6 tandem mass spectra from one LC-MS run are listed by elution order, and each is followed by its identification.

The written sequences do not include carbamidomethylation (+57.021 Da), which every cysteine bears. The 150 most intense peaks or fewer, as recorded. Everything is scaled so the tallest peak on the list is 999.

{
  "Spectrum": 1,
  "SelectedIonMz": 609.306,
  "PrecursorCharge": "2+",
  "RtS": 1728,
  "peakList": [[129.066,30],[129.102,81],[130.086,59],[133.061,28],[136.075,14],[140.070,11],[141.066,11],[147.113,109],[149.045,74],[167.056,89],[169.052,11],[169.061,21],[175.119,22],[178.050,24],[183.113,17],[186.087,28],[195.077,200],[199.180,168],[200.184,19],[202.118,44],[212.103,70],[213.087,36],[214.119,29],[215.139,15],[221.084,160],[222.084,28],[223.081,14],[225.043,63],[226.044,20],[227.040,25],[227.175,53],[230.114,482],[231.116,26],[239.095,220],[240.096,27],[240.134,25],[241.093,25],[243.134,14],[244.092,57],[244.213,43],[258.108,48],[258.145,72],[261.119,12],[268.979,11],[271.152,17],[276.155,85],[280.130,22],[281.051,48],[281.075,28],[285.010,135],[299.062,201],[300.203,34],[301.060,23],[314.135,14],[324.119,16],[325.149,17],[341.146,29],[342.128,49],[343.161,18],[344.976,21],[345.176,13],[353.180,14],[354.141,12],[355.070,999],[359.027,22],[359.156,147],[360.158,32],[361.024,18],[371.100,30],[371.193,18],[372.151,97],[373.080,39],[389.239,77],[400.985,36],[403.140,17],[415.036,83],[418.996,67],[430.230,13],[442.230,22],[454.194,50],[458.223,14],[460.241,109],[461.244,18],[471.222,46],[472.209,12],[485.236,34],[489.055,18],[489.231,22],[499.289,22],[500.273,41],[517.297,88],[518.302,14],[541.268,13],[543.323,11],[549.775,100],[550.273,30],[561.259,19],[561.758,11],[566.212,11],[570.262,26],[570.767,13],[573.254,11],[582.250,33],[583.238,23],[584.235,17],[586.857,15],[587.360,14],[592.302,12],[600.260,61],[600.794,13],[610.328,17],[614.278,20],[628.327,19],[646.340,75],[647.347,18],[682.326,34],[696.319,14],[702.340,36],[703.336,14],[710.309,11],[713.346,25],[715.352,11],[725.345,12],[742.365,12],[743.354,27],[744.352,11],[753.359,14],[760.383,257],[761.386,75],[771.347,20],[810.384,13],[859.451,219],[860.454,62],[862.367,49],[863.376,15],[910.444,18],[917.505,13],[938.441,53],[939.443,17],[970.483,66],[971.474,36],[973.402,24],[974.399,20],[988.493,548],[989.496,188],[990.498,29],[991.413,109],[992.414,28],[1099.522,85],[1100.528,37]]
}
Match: TQEVNEQIEK
Conf.: 0.99
Other possibilities: none found
Calculated monoisotopic mass: 1216.5935 Da
Bond coverage: 8 of 9
Order not shown by the fragments: T1-Q2
Matched peaks: y8 988.493; b2 230.114; y6 760.383; y7 859.451; y8 iso1 989.496; b3 359.156; y1 147.113; y9-H2O++ 549.775; internal NEQ 372.151; y4 517.297; y9-NH3 1099.522; y2 276.155; y1-H2O 129.102; y3 389.239; y6 iso1 761.386; y5 646.340; y2-H2O 258.145; b2-H2O 212.103; y8-H2O 970.483; y7 iso1 860.454; y1-NH3 130.086; b3-NH3 342.128; internal QEVN 471.222; a2 202.118; y4-NH3 500.273; y9-NH3 iso1 1100.528; b2-NH3 213.087; y8-NH3 971.474; internal NEQI 485.236; b3 iso1 360.158; y9-H2O++ iso1 550.273; y8 iso2 990.498; b3-H2O 341.146; y6-NH3 743.354; b2 iso1 231.116; y4-H2O 499.289; y5-H2O 628.327; internal EVN 343.161; y5 iso1 647.347; internal EQI 371.193; internal EVN-H2O 325.149; internal EQI-H2O 353.180; y4 iso1 518.302; b4 458.223; parent-NH3++ 600.794; y7++ 430.230; y6-H2O 742.365; internal NEQ-H2O 354.141; y6-NH3 iso1 744.352
Probable second peptide in the scan: NRPAGADAGQFN, charge 2, m/z 609.29; its peaks: y1 133.061; b2 271.152; y2 280.130; b7 682.326; b8 753.359; b9 810.384; b10 938.441

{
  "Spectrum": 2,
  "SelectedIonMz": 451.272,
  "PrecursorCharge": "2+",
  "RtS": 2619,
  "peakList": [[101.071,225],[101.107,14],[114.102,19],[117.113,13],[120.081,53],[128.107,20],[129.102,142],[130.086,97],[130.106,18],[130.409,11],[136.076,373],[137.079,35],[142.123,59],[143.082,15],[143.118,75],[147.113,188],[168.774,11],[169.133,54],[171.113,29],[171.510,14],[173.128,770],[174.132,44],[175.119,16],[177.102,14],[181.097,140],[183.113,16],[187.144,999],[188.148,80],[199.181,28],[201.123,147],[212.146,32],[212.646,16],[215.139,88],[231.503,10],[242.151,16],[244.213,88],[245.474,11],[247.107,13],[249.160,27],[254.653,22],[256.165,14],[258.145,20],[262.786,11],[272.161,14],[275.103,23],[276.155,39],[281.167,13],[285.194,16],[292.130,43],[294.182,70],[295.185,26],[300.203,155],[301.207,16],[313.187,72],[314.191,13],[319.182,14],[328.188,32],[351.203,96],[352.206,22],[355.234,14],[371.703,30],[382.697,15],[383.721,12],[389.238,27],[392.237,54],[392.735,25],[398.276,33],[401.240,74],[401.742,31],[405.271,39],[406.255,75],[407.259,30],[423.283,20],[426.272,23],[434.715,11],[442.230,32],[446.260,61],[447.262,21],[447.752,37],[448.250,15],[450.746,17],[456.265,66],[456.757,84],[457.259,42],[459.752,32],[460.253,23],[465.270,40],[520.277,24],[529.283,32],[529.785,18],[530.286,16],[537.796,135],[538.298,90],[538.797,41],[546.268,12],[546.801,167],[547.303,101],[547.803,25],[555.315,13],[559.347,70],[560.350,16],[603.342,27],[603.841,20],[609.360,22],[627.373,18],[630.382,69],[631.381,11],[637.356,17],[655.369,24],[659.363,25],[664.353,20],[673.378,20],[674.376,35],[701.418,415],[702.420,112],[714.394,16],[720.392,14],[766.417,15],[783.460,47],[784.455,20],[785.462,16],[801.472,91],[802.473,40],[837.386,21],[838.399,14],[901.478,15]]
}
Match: TVAALGIEK
Conf.: 0.99
Other possibilities: none found
Calculated monoisotopic mass: 900.5280 Da
Bond coverage: 7 of 8
Order not shown by the fragments: T1-V2
Matched peaks: a2 173.128; y7 701.418; y1 147.113; b2 201.123; y1-H2O 129.102; y7 iso1 702.420; y1-NH3 130.086; internal AALG 313.187; y5 559.347; y6 630.382; y4 446.260; y8-NH3++ 392.237; y8-NH3 783.460; a2 iso1 174.132; y2 276.155; y3 389.238; y8-NH3++ iso1 392.735; y4 iso1 447.262; y2-H2O 258.145; y1-H2O iso1 130.106; y5 iso1 560.350; internal VAA 242.151; b2-H2O 183.113; b3 272.161; internal VAAL 355.234; internal AAL 256.165; Imm-K 101.107; internal AALG iso1 314.191; y6 iso1 631.381

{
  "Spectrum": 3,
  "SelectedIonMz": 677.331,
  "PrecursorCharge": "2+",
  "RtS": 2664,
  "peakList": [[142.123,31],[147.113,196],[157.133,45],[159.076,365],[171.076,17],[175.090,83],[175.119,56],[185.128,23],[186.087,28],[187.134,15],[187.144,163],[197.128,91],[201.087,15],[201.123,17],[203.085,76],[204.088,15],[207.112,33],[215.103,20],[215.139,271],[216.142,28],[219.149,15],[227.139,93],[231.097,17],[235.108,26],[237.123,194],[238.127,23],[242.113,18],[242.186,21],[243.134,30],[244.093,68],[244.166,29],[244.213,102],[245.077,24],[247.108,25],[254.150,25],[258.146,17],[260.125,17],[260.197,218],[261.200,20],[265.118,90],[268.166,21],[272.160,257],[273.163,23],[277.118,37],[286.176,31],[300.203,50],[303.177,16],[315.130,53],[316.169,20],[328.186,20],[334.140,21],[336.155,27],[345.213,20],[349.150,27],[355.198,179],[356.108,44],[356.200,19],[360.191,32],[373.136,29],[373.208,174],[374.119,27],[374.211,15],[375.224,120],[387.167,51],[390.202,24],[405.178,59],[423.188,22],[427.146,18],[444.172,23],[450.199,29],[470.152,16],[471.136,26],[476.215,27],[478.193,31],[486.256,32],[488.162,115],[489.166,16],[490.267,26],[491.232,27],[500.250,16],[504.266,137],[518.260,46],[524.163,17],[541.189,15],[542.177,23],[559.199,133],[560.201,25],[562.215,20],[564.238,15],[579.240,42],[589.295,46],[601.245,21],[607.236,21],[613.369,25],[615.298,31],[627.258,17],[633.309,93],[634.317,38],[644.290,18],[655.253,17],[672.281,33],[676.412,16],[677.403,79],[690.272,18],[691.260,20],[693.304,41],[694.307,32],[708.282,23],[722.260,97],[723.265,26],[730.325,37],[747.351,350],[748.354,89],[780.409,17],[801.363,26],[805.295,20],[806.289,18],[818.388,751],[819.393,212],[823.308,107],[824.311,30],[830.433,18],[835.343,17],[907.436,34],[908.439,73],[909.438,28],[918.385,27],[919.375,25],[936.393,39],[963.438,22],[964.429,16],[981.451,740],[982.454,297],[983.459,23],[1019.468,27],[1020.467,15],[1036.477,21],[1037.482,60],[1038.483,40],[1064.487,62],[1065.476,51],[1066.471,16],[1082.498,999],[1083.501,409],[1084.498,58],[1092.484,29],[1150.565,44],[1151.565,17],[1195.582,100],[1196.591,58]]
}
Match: SAITYANEEDIK
Conf.: 0.99
Other possibilities: none found
Calculated monoisotopic mass: 1352.6460 Da
Bond coverage: 10 of 11
Order not shown by the fragments: S1-A2
Matched peaks: y9 1082.498; y7 818.388; y8 981.451; y9 iso1 1083.501; b2 159.076; y6 747.351; y8 iso1 982.454; internal IT 215.139; b3 272.160; y2 260.197; y7 iso1 819.393; y1 147.113; internal TY-CO 237.123; b4-H2O 355.198; b4 373.208; internal IT-CO 187.144; y4 504.266; y3 375.224; internal NEED 488.162; y10 1195.582; y5 633.309; internal IT-H2O 197.128; internal TY 265.118; y6 iso1 748.354; internal NE 244.093; y9-H2O 1064.487; y9 iso2 1084.498; y10 iso1 1196.591; internal ANE 315.130; y9-NH3 1065.476; b5-H2O 518.260; b6-H2O 589.295; internal AI-CO 157.133; internal EED-H2O 356.108; y5 iso1 634.317; y6-NH3 730.325; internal YA-CO 207.112; y4-H2O 486.256; internal AIT 286.176; internal YANE 478.193; y5-H2O 615.298; internal TYAN 450.199; a3 244.166; internal NEE 373.136; internal IT iso1 216.142; internal AN 186.087; internal EED 374.119; internal YAN 349.150; internal TYA 336.155; y8++ 491.232; y7-NH3 801.363; internal YA 235.108; internal TY-H2O 247.108; b3-H2O 254.150; internal ED 245.077; b3 iso1 273.163; internal ANEE 444.172; y8 iso2 983.459; internal AI 185.128; internal TY-CO iso1 238.127; y8-H2O 963.438; y2-H2O 242.186; internal AIT-H2O 268.166; a4 345.213; y2 iso1 261.200; b4-H2O iso1 356.200; y8-NH3 964.429; y9-NH3 iso1 1066.471; internal NEED iso1 489.166; b4 iso1 374.211
Probable second peptide in the scan: AMLETINSESEK, charge 2, m/z 676.32; its peaks: b2 203.085; b3 316.169; y6 693.304; y8 907.436; y9 1036.477

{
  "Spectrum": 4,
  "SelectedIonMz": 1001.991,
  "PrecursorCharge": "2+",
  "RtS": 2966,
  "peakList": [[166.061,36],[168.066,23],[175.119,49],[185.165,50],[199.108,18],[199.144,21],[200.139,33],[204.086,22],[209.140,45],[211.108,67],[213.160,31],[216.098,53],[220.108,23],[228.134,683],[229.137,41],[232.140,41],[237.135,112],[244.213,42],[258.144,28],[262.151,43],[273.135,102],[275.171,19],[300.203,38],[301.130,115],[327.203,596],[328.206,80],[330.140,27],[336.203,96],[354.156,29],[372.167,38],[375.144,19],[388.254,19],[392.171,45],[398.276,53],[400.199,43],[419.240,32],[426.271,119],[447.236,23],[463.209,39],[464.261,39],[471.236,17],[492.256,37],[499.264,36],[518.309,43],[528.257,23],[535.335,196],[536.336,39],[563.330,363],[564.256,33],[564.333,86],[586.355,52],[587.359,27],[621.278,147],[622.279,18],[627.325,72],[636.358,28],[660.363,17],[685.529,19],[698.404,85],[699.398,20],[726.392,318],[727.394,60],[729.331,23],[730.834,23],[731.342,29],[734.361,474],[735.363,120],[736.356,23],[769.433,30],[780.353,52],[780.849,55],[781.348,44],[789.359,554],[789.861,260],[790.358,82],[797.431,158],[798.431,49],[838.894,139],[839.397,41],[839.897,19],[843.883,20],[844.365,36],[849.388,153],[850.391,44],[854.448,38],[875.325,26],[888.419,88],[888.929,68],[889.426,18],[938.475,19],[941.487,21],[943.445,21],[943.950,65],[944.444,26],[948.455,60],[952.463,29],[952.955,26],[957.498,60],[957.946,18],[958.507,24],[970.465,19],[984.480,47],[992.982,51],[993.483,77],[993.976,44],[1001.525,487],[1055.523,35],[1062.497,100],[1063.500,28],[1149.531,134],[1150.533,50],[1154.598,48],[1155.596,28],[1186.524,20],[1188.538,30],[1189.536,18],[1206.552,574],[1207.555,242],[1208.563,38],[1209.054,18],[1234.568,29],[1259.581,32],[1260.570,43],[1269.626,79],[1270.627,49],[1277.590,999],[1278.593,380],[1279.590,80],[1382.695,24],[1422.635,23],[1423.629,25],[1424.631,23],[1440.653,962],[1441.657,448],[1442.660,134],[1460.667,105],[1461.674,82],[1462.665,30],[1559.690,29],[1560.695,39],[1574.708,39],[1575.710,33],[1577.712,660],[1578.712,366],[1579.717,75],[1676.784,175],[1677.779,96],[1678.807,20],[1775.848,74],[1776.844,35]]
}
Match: VQVVHYAGSNVDLGTACGR
Conf.: 0.99
Other possibilities: none found
Calculated monoisotopic mass: 2001.9691 Da
Bond coverage: 18 of 18
Order not shown by the fragments: none
Matched peaks: y13 1277.590; y14 1440.653; b2 228.134; y15 1577.712; b3 327.203; y12 1206.552; y15++ 789.359; y7 734.361; y14 iso1 1441.657; y13 iso1 1278.593; y15 iso1 1578.712; b5 563.330; b6 726.392; y15++ iso1 789.861; y12 iso1 1207.555; a5 535.335; y16 1676.784; b7 797.431; y8 849.388; y6 621.278; y16++ 838.894; y11 1149.531; y14 iso2 1442.660; y7 iso1 735.363; b4 426.271; internal HY 301.130; internal VH 237.135; internal HY-CO 273.135; y10 1062.497; y16 iso1 1677.779; internal VVH 336.203; b5 iso1 564.333; y15++ iso2 790.358; b3 iso1 328.206; y13 iso2 1279.590; b12 1269.626; parent-NH3++ 993.483; y15 iso2 1579.717; y17 1775.848; b2-NH3 211.108; y18-NH3++ 943.950; b6 iso1 727.394; y9 948.455; y15-NH3++ 780.849; a4 398.276; internal AGS 216.098; y15-H2O++ 780.353; parent-H2O++ 992.982; y11 iso1 1150.533; b7 iso1 798.431; y1 175.119; b12 iso1 1270.627; b11 1154.598; y3 392.171; internal VH-CO 209.140; y8 iso1 850.391; parent-NH3++ iso1 993.976; y15-NH3++ iso1 781.348; y13-NH3 1260.570; internal VHY 400.199; b2 iso1 229.137; y16++ iso1 839.397; y2 232.140; y4 463.209; a5 iso1 536.336; y15-NH3 1560.695; internal QVVH 464.261; b8 854.448; y12 iso2 1208.563; internal HYA 372.167; internal VVHY 499.264; b10 1055.523; y17 iso1 1776.844; a2 200.139; y5 564.256; y13-H2O 1259.581; a7 769.433; y12-H2O 1188.538; y18++ 952.463; y15-H2O 1559.690; y10 iso1 1063.500; b11 iso1 1155.596; internal AGSN 330.140; y18-NH3++ iso1 944.444; y14-NH3 1423.629; b13 1382.695; y14-NH3 iso1 1424.631; y14-H2O 1422.635; y18-H2O++ 943.445; internal VV 199.144; b9 941.487; y16++ iso2 839.897; y3-NH3 375.144; y12-H2O iso1 1189.536; y6 iso1 622.279; internal VHYA 471.236

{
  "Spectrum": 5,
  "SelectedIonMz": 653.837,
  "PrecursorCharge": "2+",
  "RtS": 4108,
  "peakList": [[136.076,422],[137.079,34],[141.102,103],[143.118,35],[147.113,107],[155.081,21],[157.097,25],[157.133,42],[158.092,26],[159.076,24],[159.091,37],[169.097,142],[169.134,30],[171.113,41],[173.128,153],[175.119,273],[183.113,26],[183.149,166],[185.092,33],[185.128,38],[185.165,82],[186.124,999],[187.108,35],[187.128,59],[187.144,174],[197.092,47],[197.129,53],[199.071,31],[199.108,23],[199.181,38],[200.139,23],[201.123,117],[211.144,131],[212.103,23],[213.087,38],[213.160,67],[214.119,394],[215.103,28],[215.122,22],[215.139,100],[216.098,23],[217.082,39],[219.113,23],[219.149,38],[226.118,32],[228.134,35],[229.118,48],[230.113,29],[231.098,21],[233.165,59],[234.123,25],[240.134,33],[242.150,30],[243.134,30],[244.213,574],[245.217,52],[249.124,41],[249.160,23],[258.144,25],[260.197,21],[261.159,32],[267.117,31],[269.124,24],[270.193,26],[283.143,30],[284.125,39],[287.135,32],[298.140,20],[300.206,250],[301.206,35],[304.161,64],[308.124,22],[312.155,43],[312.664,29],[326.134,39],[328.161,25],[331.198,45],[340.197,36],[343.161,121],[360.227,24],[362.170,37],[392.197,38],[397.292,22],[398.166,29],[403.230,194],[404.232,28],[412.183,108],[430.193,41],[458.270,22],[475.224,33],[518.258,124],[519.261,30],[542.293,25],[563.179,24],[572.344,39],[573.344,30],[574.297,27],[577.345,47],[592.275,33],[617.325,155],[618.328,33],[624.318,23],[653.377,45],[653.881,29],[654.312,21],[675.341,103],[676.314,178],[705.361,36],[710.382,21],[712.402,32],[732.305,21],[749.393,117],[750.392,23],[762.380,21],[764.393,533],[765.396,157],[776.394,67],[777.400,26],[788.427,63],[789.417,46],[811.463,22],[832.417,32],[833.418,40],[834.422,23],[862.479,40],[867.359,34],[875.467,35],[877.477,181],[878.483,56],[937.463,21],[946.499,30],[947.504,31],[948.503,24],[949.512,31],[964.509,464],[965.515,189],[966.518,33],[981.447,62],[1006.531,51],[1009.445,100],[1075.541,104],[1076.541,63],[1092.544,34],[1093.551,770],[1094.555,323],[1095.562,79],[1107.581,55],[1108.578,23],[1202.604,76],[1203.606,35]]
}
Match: NVESIFVDVER
Conf.: 0.99
Other possibilities: none found
Calculated monoisotopic mass: 1305.6565 Da
Bond coverage: 9 of 10
Order not shown by the fragments: N1-V2
Matched peaks: a2 186.124; y9 1093.551; y6 764.393; y8 964.509; b2 214.119; y9 iso1 1094.555; y1 175.119; y3 403.230; y8 iso1 965.515; y7 877.477; y6 iso1 765.396; y5 617.325; internal SI-CO 173.128; y4 518.258; b3 343.161; internal SI 201.123; b4-H2O 412.183; y9-H2O 1075.541; y9 iso2 1095.562; y2 304.161; y9-H2O iso1 1076.541; internal IF-CO 233.165; a2 iso1 187.128; y7 iso1 878.483; internal VE 229.118; b2-NH3 197.092; b7 789.417; b4 430.193; internal ES 217.082; b3-NH3 326.134; internal FVD 362.170; internal VD-CO 187.108; y5 iso1 618.328; y8 iso2 966.518; y2-NH3 287.135; internal IF 261.159; y8-H2O iso1 947.504; internal ES-H2O 199.071; y8-H2O 946.499; y4 iso1 519.261; internal VD 215.103; y3 iso1 404.232; y1-NH3 158.092; internal SI-H2O 183.113; y8-H2O iso2 948.503; internal IFV 360.227; b2 iso1 215.122
Probable second peptide in the scan: TIAQQIAETQVALM(ox)NPSK, charge 3, m/z 653.68; its peaks: y1 147.113; b2 215.139; y3 331.198; b5 542.293; y5 592.275; y6 705.361; y7 776.394; y8 875.467

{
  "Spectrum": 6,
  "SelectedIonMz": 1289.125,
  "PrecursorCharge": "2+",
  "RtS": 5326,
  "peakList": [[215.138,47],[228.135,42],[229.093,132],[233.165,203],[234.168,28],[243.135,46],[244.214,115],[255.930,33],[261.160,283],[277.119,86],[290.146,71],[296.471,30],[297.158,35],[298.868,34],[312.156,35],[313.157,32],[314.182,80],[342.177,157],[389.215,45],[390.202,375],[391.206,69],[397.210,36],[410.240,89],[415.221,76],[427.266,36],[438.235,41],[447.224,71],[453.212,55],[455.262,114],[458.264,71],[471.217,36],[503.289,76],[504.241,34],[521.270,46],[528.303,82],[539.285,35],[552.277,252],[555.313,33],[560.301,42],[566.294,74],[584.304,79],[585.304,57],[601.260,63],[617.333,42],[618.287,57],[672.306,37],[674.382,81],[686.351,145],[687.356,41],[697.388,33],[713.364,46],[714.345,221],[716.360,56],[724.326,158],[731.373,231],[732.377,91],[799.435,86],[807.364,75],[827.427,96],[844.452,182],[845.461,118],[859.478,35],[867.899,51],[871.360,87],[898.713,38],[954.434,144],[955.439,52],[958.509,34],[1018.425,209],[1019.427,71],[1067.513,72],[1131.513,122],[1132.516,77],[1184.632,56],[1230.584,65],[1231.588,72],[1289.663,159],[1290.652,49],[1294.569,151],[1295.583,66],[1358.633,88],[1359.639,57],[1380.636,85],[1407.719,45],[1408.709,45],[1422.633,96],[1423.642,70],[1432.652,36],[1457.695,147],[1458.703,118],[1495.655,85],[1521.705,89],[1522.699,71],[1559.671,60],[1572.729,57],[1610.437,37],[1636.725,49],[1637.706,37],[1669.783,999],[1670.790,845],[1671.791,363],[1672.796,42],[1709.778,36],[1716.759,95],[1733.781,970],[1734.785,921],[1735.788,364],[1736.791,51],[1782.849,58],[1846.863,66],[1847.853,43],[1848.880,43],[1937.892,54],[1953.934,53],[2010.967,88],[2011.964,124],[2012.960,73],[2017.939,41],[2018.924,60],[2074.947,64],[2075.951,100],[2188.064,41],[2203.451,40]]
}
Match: LFEIGGNIPDVQYLFM(ox)GDYVDR
Conf.: 0.99
Other possibilities: none found
Calculated monoisotopic mass: 2576.2257 Da
Bond coverage: 18 of 21
Order not shown by the fragments: L1-F2, G17-D18, D21-R22
Matched peaks: y14-CH4SO 1669.783; y14 1733.781; y14 iso1 1734.785; y14-CH4SO iso1 1670.790; b3 390.202; y14 iso2 1735.788; y14-CH4SO iso2 1671.791; b2 261.160; y4 552.277; b7 731.373; b7-NH3 714.345; y8 1018.425; a2 233.165; b8 844.452; y6 724.326; internal IGGN 342.177; y10 1294.569; y12-CH4SO 1457.695; y8-CH4SO 954.434; internal GGN 229.093; y9 1131.513; b8 iso1 845.461; y12-CH4SO iso1 1458.703; y18 iso1 2075.951; y11 1422.633; b8-NH3 827.427; y14-NH3 1716.759; b7 iso1 732.377; y12 1521.705; y11-CH4SO 1358.633; y7 871.360; internal FE 277.119; y9 iso1 1132.516; b4 503.289; y7-CH4SO 807.364; y9-CH4SO 1067.513; y10-CH4SO iso1 1231.588; y2 290.146; y8 iso1 1019.427; internal FEIG 447.224; y12 iso1 1522.699; y11 iso1 1423.642; b3 iso1 391.206; y10 iso1 1295.583; y15 1846.863; y10-CH4SO 1230.584; y18 2074.947; y11-CH4SO iso1 1359.639; y13-CH4SO 1572.729; internal PDVQYL 716.360; y17-CH4SO 1953.934; y8-CH4SO iso1 955.439; y14 iso3 1736.791; y13 1636.725; internal EI-CO 215.138; b7-H2O 713.364; internal EI 243.135; y3 389.215; y15 iso1 1847.853; y14-CH4SO iso3 1672.796; internal NI 228.135; b6 617.333; b5 560.301; y17 2017.939; internal PDV 312.156; a2 iso1 234.168

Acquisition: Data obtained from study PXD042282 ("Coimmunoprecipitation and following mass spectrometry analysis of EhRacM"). Species of origin: Entamoeba histolytica HM-1:IMSS. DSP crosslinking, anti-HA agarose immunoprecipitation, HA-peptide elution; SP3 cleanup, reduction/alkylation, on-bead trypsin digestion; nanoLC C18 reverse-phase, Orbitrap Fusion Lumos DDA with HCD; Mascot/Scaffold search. Sample details: strain: HM-1:IMSS; material: trophozoites; genotype: empty vector (pEhEx-HA mock); treatment: DSP crosslinking; medium: BIS medium; extract: anti-HA co-immunoprecipitation eluate. Digestion of the proteins employed trypsin. What were the spectra measured on? Orbitrap Fusion Lumos.